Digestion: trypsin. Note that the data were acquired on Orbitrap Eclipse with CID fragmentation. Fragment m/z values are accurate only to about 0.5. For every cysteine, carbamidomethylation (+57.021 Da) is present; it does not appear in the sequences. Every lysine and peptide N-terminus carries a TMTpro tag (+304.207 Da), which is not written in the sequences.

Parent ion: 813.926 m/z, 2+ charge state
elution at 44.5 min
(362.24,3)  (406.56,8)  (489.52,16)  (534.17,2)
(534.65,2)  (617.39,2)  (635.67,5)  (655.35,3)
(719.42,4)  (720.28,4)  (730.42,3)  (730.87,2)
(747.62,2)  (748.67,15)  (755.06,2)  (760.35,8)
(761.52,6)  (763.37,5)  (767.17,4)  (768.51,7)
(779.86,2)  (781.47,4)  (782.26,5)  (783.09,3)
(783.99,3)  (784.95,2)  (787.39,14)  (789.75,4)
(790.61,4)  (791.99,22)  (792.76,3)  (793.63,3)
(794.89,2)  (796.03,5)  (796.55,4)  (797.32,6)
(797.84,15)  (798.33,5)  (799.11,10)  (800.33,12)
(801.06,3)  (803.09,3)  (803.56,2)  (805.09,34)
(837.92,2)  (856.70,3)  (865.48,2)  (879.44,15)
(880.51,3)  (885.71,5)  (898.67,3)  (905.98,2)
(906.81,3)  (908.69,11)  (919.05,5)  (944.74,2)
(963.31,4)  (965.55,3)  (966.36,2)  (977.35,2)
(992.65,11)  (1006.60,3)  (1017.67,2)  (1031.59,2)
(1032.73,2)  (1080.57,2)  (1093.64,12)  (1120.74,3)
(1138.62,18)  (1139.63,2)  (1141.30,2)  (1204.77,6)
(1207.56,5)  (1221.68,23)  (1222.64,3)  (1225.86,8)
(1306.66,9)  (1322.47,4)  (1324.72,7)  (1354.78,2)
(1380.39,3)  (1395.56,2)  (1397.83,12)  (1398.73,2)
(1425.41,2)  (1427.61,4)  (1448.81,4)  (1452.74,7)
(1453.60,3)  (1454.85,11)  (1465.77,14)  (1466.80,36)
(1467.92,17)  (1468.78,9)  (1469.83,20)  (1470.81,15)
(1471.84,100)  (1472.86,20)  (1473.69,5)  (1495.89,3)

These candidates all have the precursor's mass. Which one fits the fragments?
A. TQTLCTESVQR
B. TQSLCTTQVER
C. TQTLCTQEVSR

Result: A, TQTLCTESVQR. Ion matches (b and y): 15 for A, 6 for B and 11 for C.

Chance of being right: 99%
Explained peaks: 489.52 (y4); 719.42 (y6 +TE); 879.44 (y7 +C); 992.65 (y8 +L); 1093.64 (y9 +T); 1221.68 (y10 +Q); 406.56 (b1 +T); 534.65 (b2 +Q); 635.67 (b3 +T); 748.67 (b4 +L); 908.69 (b5 +C); 1138.62 (b7 +TE); 1225.86 (b8 +S); 1324.72 (b9 +V); 1452.74 (b10 +Q); 1204.77 (y10-NH3); 617.39 (b3-H2O); 1120.74 (b7-H2O); 1306.66 (b9-H2O); 805.09 (parent-H2O++); 880.51 (y7 isotope); 1139.63 (b7 isotope); 1222.64 (y10 isotope); 1453.60 (b10 isotope)